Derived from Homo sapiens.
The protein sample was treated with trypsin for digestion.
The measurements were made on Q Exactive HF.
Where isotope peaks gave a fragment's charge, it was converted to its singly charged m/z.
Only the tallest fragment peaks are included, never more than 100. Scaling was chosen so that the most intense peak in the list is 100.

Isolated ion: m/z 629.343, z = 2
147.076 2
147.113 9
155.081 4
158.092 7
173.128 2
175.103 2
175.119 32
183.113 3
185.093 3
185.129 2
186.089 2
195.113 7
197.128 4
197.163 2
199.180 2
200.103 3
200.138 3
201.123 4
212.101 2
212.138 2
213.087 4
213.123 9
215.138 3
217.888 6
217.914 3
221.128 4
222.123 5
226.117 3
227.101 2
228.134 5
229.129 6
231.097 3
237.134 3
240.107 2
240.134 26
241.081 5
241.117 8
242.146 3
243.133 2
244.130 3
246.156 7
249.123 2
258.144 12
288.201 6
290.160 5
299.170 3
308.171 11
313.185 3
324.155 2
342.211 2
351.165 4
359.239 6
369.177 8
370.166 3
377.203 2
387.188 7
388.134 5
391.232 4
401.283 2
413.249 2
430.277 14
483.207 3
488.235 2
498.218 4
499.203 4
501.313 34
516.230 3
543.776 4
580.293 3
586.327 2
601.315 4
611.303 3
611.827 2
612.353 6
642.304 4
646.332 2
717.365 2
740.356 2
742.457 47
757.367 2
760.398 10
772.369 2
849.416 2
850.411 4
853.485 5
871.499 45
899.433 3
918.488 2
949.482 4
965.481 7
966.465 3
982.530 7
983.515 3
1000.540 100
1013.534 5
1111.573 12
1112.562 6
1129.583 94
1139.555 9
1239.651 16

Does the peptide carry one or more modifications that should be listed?
No reportable modification.

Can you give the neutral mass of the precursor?
1256.671 Da, which is the difference m/z − 1.00728 multiplied by 2.

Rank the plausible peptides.
KEEELQAALAR, 99%

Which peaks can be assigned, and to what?
y1+ 175.119 | y2+ 246.156 | y3+ 359.239 | y4+ 430.277 | y5+ 501.313 | y7+ 742.457 | y8+ 871.499 | y9+ 1000.540 | y10+ 1129.583 | b2+ 258.144 | b3+ 387.188 | b4+ 516.230 | b6+ 757.367 | y1-NH3+ 158.092 | y2-NH3+ 229.129 | y3-NH3+ 342.211 | y4-NH3+ 413.249 | y8-H2O+ 853.485 | y9-H2O+ 982.530 | y9-NH3+ 983.515 | y10-H2O+ 1111.573 | y10-NH3+ 1112.562 | b2-H2O+ 240.134 | b2-NH3+ 241.117 | b3-H2O+ 369.177 | b4-H2O+ 498.218 | b4-NH3+ 499.203 | b5-H2O+ 611.303 | a4+ 488.235 | int. AL 185.129 | int. QA 200.103 | int. EL-CO 215.138 | int. EL 243.133 | int. LQA 313.185 | int. EEE 388.134

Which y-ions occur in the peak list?
y1, y2, y3, y4, y5, y7, y8, y9 and y10.

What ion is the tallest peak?
The ion y9+ accounts for m/z 1000.540: the last 9 residues (EELQAALAR), charge 1+.

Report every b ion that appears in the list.
b2, b3, b4 and b6.